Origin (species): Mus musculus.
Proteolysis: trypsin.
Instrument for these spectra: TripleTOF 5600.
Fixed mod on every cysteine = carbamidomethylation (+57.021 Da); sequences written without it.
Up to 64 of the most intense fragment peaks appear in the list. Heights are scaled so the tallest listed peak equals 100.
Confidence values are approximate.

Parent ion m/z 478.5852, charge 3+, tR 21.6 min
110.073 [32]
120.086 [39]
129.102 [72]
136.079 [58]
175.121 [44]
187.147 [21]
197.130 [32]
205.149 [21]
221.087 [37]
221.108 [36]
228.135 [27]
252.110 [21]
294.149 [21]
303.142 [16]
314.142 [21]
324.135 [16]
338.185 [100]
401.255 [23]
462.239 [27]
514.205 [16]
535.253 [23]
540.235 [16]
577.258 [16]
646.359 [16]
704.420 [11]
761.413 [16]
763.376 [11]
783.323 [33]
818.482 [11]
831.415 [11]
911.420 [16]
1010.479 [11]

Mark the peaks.
y(1)+ +R 175.121
y(2)+ +Y 338.185
y(4)+ +SD 540.235
y(6)+ +NE 783.323
y(7)+ +K 911.420
y(8)+ +V 1010.479
b(2)+ +LN 228.135

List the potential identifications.
LNPVVKNESDYR - 99%

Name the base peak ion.
m/z 338.185 represents y(2)+, namely the last 2 residues (YR), charge 1+.

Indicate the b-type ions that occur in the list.
b2.